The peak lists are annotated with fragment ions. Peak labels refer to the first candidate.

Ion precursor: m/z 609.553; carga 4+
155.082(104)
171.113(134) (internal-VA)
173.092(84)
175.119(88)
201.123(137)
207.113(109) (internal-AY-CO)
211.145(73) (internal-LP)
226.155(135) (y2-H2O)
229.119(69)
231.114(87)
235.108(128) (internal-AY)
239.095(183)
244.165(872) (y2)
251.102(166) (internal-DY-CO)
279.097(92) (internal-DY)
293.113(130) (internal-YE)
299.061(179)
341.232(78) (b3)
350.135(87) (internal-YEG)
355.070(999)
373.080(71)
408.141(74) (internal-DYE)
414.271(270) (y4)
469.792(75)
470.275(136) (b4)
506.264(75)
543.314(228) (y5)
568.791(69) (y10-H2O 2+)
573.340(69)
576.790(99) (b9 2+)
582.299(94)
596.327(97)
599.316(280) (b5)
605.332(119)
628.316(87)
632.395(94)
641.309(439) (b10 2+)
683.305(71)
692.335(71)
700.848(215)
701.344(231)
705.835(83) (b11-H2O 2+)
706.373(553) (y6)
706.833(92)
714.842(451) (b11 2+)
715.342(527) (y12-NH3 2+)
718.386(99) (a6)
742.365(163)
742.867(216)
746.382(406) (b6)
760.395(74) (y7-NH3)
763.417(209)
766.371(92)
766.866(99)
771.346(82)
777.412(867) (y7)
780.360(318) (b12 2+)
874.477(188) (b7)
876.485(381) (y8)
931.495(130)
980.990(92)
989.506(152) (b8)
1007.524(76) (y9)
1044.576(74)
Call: RLAEEFKDYEFMVAYEGLPK
Confidence: high
Explained intensity: 63% | Bond coverage: 15 of 19 | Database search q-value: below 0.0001 | Protein match: Valine--tRNA ligase (valS, O67411) | Location: 465-484 | Taxon: Aquifex aeolicus | Stretches of unproven order: R1-A3, G17-L18, P19-K20

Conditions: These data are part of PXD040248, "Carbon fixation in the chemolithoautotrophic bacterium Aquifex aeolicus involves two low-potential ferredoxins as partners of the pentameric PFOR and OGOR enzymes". Biological source: Aquifex aeolicus. The sample: strain: VF5; material: cells; medium: SME mineral medium with H2/CO2 and thiosulfate; time: late exponential phase; extract: soluble fraction. Proteolysis: trypsin. Data were collected with HCD fragmentation on Q Exactive.